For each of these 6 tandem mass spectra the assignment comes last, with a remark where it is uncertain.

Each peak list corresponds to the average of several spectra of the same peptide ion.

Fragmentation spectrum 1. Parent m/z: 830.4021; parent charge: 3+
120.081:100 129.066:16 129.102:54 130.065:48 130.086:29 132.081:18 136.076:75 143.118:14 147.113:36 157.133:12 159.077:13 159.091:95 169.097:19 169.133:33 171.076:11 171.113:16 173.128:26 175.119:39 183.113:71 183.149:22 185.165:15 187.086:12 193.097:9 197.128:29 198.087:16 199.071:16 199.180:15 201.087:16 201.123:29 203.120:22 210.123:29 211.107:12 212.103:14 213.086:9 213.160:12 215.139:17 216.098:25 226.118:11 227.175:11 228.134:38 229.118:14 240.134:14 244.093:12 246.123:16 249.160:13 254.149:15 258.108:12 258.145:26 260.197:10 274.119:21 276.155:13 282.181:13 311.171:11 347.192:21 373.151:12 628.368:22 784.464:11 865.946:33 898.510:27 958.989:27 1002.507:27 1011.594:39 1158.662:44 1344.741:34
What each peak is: 147.11 -> y1; 276.16 -> y2; 347.19 -> y3; 628.37 -> y6; 784.46 -> y7; 898.51 -> y8; 1011.59 -> y9; 1158.66 -> y10; 1344.74 -> y11; 865.95 -> y15^2; 958.99 -> y16^2; 1002.51 -> y17^2; 211.11 -> b2; 129.10 -> y1-18; 130.09 -> y1-17; 258.15 -> y2-18; 193.10 -> b2-18; 183.11 -> a2; 169.10 -> internal PA; 198.09 -> internal QS-18; 201.09 -> internal AE; 216.10 -> internal QS; 228.13 -> internal LN; 246.12 -> internal SW-28; 258.11 -> internal ADA; 274.12 -> internal SW; 282.18 -> internal PAL; 373.15 -> internal WAD; 120.08 -> Imm-F; 159.09 -> Imm-W
Ranking:
1) Q(pyro)VM(ox)QSWADAEWFLNRPALAEK | 0.99
Backbone bonds with an ion: 13 of 20

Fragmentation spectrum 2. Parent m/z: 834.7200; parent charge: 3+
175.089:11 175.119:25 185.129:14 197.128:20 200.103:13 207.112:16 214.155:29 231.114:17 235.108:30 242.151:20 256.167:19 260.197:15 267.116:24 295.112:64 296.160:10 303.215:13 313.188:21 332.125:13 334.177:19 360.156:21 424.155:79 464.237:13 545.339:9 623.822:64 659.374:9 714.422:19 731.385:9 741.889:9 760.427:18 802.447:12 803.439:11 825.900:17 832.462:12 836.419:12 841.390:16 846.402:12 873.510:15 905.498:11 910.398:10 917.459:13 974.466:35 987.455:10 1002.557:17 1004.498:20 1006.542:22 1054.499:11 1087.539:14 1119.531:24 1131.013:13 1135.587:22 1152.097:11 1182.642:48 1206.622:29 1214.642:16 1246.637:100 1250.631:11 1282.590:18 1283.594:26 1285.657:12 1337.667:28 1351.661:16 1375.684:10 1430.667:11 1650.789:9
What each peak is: 175.12 -> y1; 303.22 -> y2; 545.34 -> y4; 802.45 -> y6; 917.46 -> y7; 1004.50 -> y8; 1119.53 -> y9; 1282.59 -> y10; 1131.01 -> y18^2; 242.15 -> b2; 313.19 -> b3; 296.16 -> b3-17; 214.16 -> a2; 803.44 -> y6 isotope; 1283.59 -> y10 isotope
Ranking:
1) QLAQQLN(deam)M(ox)EFYDSDQEIEKR | 0.98
Backbone bonds with an ion: 10 of 19

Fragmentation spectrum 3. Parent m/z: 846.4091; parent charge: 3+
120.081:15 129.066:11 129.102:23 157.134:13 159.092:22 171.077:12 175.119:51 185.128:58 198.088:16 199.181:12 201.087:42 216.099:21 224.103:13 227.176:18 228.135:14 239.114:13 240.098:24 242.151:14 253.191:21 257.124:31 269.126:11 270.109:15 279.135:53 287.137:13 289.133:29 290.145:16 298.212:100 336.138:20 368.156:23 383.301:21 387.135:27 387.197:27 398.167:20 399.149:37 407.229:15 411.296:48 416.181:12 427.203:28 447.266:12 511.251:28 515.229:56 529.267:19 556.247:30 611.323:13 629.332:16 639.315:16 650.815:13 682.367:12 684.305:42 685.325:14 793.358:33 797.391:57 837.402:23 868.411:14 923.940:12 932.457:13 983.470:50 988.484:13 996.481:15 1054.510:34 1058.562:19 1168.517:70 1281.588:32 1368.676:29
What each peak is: 175.12 -> y1; 290.15 -> y2; 427.20 -> y3; 556.25 -> y4; 684.31 -> y5; 797.39 -> y6; 983.47 -> y7; 1054.51 -> y8; 1368.68 -> y11; 216.10 -> b2; 287.14 -> b3; 416.18 -> b4; 529.27 -> b5; 868.41 -> y14-17^2; 932.46 -> y15-17^2; 996.48 -> y16-17^2; 198.09 -> b2-18; 269.13 -> b3-18; 270.11 -> b3-17; 398.17 -> b4-18; 399.15 -> b4-17; 511.25 -> b5-18; 639.32 -> b6-18; 201.09 -> internal AE; 228.14 -> internal LN; 242.15 -> internal LQ; 257.12 -> internal QQ; 159.09 -> Imm-W
Ranking:
1) QSAELQQQQQSLNAWLQEHDR | 0.99
Backbone bonds with an ion: 13 of 20

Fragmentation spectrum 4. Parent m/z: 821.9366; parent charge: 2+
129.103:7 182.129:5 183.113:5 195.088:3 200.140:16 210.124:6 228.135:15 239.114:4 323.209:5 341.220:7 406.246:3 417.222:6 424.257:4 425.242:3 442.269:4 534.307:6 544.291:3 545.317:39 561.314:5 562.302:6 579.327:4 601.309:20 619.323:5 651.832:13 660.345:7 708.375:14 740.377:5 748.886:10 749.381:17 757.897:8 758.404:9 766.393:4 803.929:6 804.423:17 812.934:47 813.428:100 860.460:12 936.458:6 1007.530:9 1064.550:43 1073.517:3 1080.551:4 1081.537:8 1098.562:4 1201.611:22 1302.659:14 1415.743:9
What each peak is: 545.32 -> y5; 660.35 -> y6; 860.46 -> y8; 1007.53 -> y9; 1064.55 -> y10; 1201.61 -> y11; 601.31 -> y11^2; 1302.66 -> y12; 651.83 -> y12^2; 1415.74 -> y13; 708.38 -> y13^2; 228.14 -> b2; 341.22 -> b3; 442.27 -> b4; 579.33 -> b5; 1098.56 -> b10; 748.89 -> b14^2; 129.10 -> y1-18; 210.12 -> b2-18; 323.21 -> b3-18; 424.26 -> b4-18; 425.24 -> b4-17; 561.31 -> b5-18; 562.30 -> b5-17; 619.32 -> b6-17; 766.39 -> b7-17; 1080.55 -> b10-18; 1081.54 -> b10-17; 740.38 -> b14-17^2; 200.14 -> a2; 812.93 -> prec-18^2; 813.43 -> prec-17^2; 195.09 -> internal HG; 239.11 -> internal TH; 749.38 -> b14^2 isotope
Ranking:
1) QVLTHGFTVDGQGRK | 0.99
Backbone bonds with an ion: 9 of 14

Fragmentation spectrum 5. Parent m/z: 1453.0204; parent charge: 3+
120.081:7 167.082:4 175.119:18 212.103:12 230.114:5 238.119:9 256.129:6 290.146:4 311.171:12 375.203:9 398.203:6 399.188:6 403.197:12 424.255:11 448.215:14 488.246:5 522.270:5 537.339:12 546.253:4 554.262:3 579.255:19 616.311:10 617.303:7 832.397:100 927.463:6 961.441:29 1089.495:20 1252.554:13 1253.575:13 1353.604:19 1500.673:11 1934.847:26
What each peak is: 175.12 -> y1; 290.15 -> y2; 448.22 -> y4; 579.26 -> y5; 832.40 -> y8; 961.44 -> y9; 1089.50 -> y10; 1252.55 -> y11; 1353.60 -> y12; 1500.67 -> y13; 1934.85 -> y17; 230.11 -> b2; 212.10 -> b2-18; 398.20 -> b4-18; 399.19 -> b4-17; 546.25 -> b5-17; 616.31 -> b6-18; 927.46 -> b9-17; 238.12 -> internal PSA-18; 256.13 -> internal PSA; 311.17 -> internal PNV; 403.20 -> internal PSAF; 424.26 -> internal PNVL; 537.34 -> internal PNVLI; 120.08 -> Imm-F; 1253.58 -> y11 isotope
Ranking:
1) QTSVFAPNVLILDQN(deam)MTPSAFFPSSYFTYQEPGVMSADR | 0.45
2) QTSVFAPN(deam)VLILDQNMTPSAFFPSSYFTYQEPGVMSADR | 0.40
Same sequence; the site is what is uncertain.

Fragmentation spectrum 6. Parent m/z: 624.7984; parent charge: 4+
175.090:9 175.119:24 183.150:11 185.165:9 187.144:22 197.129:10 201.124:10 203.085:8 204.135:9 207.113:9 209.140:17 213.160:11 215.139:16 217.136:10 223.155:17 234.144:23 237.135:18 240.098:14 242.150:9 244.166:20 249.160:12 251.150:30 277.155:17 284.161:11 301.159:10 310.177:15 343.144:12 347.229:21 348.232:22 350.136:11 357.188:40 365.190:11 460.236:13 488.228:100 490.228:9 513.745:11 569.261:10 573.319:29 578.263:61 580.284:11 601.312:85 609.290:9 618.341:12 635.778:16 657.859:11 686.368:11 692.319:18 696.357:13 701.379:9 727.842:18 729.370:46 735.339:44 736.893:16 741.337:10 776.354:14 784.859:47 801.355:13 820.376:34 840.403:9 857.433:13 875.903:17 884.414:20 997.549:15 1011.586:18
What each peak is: 175.12 -> y1; 741.34 -> y6; 513.75 -> y8^2; 578.26 -> y9^2; 635.78 -> y10^2; 692.32 -> y11^2; 727.84 -> y12^2; 784.86 -> y13^2; 820.38 -> y14^2; 884.41 -> y15^2; 357.19 -> b3; 488.23 -> b4; 601.31 -> b5; 301.16 -> b5^2; 729.37 -> b6; 365.19 -> b6^2; 857.43 -> b7; 569.26 -> y9-18^2; 776.35 -> y13-17^2; 875.90 -> y15-17^2; 840.40 -> b7-17; 460.24 -> a4; 573.32 -> a5; 701.38 -> a6; 242.15 -> internal LQ
Ranking:
1) RAEMLQQANALDERESFSNMR | 0.99
Backbone bonds with an ion: 13 of 20

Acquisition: Sample organism: Escherichia coli. Fragmented using HCD.